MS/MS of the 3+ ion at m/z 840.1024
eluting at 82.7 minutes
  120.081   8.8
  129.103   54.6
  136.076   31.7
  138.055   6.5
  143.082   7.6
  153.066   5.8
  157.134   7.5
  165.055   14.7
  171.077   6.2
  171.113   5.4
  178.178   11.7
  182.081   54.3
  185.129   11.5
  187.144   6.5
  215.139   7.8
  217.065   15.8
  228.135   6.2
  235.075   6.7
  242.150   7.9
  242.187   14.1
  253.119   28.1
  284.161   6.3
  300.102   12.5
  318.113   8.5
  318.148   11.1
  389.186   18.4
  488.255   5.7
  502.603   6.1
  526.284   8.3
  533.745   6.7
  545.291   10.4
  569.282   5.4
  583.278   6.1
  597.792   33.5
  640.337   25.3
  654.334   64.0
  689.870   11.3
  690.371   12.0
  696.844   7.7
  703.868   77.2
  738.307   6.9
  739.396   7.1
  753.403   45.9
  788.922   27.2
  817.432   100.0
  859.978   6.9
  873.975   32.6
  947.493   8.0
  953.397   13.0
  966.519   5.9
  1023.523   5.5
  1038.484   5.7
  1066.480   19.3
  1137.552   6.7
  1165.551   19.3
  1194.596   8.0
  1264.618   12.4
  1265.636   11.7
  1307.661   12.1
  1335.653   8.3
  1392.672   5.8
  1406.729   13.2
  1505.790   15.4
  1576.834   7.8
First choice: KLPETGTHDSAGLVVAGLM[Oxidation]STLAAY, 99%
Molecular formula: C110H180N28O37S; Calculated mass: 2517.2785 Da; Explained intensity: 65%; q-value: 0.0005; Observed mass: 2517.285 Da; Peptide ends: one end was not made by the enzyme
Labelled peaks: 182.081 -> y1, 253.119 -> y2, 242.187 -> b2, 1137.552 -> b11, 569.282 -> b11++, 597.792 -> b12++, 1307.661 -> b13, 654.334 -> b13++, 1406.729 -> b14, 703.868 -> b14++, 1505.790 -> b15, 753.403 -> b15++, 1576.834 -> b16, 788.922 -> b16++, 817.432 -> b17++, 873.975 -> b18++, 947.493 -> b19++, 143.082 -> internal-AA, 157.134 -> internal-LA-CO, 171.113 -> internal-GL, 185.129 -> internal-LA, 187.144 -> internal-TL-CO, 215.139 -> internal-TL, 217.065 -> internal-M[Oxidation]S-H2O, 228.135 -> internal-VAG, 235.075 -> internal-M[Oxidation]S, 242.150 -> internal-AGL, 318.148 -> internal-GLM[Oxidation], 389.186 -> internal-AGLM[Oxidation], 136.076 -> imm. Y

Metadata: The peptides result from digestion with trypsin. MS instrument: Orbitrap Fusion Lumos | fragmentation: HCD.